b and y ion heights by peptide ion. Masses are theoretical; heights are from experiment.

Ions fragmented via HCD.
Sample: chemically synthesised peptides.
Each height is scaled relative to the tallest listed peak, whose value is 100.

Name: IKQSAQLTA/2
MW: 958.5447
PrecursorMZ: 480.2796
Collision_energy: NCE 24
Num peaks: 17
191.1026 95 y2
242.1863 24 b2
304.1867 18 y3
328.6899 9 b6^2
370.2449 6 b3
385.2320 23 b7^2
432.2453 11 y4
435.7558 69 b8^2
457.2769 8 b4
503.2824 5 y5
528.3140 12 b5
590.3144 3 y6
656.3726 54 b6
718.3730 15 y7
769.4567 100 b7
846.4680 17 y8
870.5043 11 b8

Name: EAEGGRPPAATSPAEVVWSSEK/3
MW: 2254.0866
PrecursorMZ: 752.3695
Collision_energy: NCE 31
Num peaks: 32
147.1128 15 y1
201.0870 34 b2
276.1554 8 y2
330.1296 4 b3
363.1874 22 y3
450.2195 54 y4
468.7303 4 b10^2
519.2542 6 b11^2
562.7702 4 b12^2
566.2877 77 y10^2
600.2736 18 b6
609.8037 13 y11^2
611.2966 8 b13^2
636.2988 78 y5
695.8461 7 y13^2
711.3364 5 b15^2
735.3672 75 y6
828.4174 7 y16^2
834.4356 41 y7
865.4163 9 b9
906.4680 6 y17^2
934.9787 10 y18^2
936.4534 26 b10
963.4782 100 y8
1028.0107 32 y20^2
1034.5153 50 y9
1037.5011 23 b11
1063.5293 10 y21^2
1124.5331 46 b12
1131.5681 98 y10
1218.6001 21 y11
1655.8275 3 y16

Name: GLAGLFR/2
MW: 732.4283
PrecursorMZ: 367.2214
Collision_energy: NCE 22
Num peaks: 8
171.1128 33 b2
175.1190 2 y1
242.1499 5 b3
282.1686 5 y5^2
322.1874 5 y2
435.2714 6 y3
492.2929 37 y4
563.3300 100 y5

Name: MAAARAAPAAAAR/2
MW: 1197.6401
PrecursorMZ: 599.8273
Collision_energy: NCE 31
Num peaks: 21
175.1190 100 y1
203.0849 23 b2
274.1220 38 b3
317.1932 4 y3
345.1591 14 b4
406.2158 23 b9^2
427.7514 5 y9^2
441.7343 31 b10^2
477.2529 25 b11^2
498.7885 5 y11^2
501.2602 34 b5
556.3202 91 y6
627.3573 48 y7
643.3344 36 b7
698.3944 82 y8
811.4243 26 b9
854.4955 7 y9
882.4614 45 b10
925.5327 15 y10
953.4985 49 b11
1024.5356 74 b12

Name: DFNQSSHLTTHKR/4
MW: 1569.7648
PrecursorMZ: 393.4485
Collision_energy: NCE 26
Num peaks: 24
147.4291 2 y3^3
175.1190 14 y1
220.6400 6 y3^2
263.1026 12 b2
271.1639 5 y4^2
298.1752 6 y7^3
303.2139 10 y2
321.6877 10 y5^2
327.1859 10 y8^3
356.1966 15 y9^3
377.1456 4 b3
378.2298 16 y6^2
398.8828 6 y10^3
436.8971 33 y11^3
440.2728 11 y3
446.7592 24 y7^2
485.9199 4 y12^3
490.2752 26 y8^2
533.7913 100 y9^2
541.3205 15 y4
597.8206 16 y10^2
642.3682 27 y5
654.8420 8 y11^2
755.4523 17 y6

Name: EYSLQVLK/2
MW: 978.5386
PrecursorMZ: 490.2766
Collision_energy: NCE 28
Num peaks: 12
147.1128 51 y1
260.1969 44 y2
293.1132 9 b2
300.7076 4 y5^2
344.2236 17 y6^2
359.2653 46 y3
380.1452 1 b3
425.7553 5 y7^2
487.3239 78 y4
600.4079 31 y5
687.4399 100 y6
850.5033 4 y7